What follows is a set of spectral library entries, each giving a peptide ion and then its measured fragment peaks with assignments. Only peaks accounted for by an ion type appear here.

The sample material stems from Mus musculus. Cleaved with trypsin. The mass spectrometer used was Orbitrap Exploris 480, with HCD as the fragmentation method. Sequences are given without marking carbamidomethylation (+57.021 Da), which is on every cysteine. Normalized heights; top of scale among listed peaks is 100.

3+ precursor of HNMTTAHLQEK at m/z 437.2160
110.071   100 = imm(H)
129.102   36 = y1-H2O
130.086   12 = y1-NH3
147.113   13 = y1
251.150   4 = int HL
252.109   11 = b2
258.143   5 = y2-H2O
276.156   4 = y2
327.681   6 = y5(2+)
383.154   4 = b3
386.205   4 = y3-H2O
387.187   6 = y3-NH3
397.173   10 = b7(2+)
466.185   4 = b4-H2O
517.299   9 = y4
654.360   6 = y5
656.281   11 = b6
826.436   4 = y7
927.487   4 = y8
Certainty: firm

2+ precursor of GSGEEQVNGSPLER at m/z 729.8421
175.119   39 = y1
184.071   11 = b3-H2O
313.115   10 = b4-H2O
316.114   9 = int GEE
331.125   10 = b4
442.151   10 = b5-H2O
514.298   39 = y4
601.331   12 = y5
658.350   45 = y6
755.368   12 = y7-NH3
772.393   100 = y7
871.461   61 = y8
982.494   12 = y9-NH3
999.521   34 = y9
1128.562   22 = y10
Certainty: firm